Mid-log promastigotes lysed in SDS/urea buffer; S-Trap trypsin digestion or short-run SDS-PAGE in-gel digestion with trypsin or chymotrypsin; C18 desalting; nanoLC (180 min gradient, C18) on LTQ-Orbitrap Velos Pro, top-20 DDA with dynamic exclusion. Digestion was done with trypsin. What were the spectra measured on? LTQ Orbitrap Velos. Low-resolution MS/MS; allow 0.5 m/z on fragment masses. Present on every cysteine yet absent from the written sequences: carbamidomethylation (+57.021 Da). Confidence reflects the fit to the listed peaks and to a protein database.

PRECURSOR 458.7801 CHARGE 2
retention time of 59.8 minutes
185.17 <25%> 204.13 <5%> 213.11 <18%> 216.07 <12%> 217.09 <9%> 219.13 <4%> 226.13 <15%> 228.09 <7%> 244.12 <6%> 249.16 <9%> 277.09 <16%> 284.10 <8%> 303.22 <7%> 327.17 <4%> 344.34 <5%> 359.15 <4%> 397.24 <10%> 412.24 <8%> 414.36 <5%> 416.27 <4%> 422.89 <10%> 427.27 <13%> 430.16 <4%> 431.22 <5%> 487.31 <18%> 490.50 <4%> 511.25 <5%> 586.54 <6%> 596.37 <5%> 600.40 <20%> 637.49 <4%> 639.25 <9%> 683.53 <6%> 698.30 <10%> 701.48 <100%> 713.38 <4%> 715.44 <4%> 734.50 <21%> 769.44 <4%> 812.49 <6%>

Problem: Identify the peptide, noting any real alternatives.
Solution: NTTIAIVGK - confident

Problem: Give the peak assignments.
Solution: y2 = 204.13 | y3 = 303.22 | y4 = 416.27 | y5 = 487.31 | y5(2+) = 244.12 | y6 = 600.40 | y7 = 701.48 | b2 = 216.07 | b4 = 430.16 | b7 = 713.38 | y7-H2O = 683.53 | b4-H2O = 412.24 | b6-H2O = 596.37

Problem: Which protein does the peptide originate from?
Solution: Proteasome subunit alpha type (LdCL_360022200, A0A3Q8IFZ3), residues 210 to 218; it is shared, with other genes numbering 1.

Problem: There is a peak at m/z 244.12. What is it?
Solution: The m/z 244.12 peak is y5(2+), meaning the last 5 residues (AIVGK), charge 2+.

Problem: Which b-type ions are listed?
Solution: b2, b4 and b7.

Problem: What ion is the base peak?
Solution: The ion y7 accounts for m/z 701.48: the last 7 residues (TIAIVGK), charge 1+.